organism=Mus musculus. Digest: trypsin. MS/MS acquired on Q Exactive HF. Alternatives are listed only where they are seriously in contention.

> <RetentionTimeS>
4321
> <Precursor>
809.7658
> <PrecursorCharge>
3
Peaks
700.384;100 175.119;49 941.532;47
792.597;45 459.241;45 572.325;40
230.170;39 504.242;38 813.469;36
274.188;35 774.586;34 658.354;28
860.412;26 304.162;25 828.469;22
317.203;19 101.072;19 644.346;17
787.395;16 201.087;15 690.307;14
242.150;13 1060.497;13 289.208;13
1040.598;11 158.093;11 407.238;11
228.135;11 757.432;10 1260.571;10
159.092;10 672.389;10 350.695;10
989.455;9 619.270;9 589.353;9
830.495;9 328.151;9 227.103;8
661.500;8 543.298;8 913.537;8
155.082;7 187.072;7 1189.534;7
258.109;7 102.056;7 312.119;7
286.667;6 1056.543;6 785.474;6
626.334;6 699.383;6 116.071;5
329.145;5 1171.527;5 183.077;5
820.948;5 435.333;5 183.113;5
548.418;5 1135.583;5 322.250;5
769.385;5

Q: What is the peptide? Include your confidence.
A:
* (tmt)-SPETIALIWERDEPGTEVR, near certain, 99%

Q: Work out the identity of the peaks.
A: 102.056 [E immonium], 158.093 [y(1)-NH3], 159.092 [W immonium], 175.119 [y(1)], 230.170 [whole tag], 274.188 [y(2)], 289.208 [a(1)], 317.203 [b(1)], 328.151 [int PET], 543.298 [b(3)], 626.334 [b(4)-H2O], 644.346 [b(4)], 658.354 [y(6)], 757.432 [b(5)], 769.385 [y(7)-H2O], 787.395 [y(7)], 820.948 [b(12)^2+], 828.469 [b(6)]

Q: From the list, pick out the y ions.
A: y1, y2, y6 and y7.

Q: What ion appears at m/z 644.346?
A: The peak at m/z 644.346 is b(4): the first 4 residues (SPET), charge 1+.

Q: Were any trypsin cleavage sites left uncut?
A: 1 missed, following R11.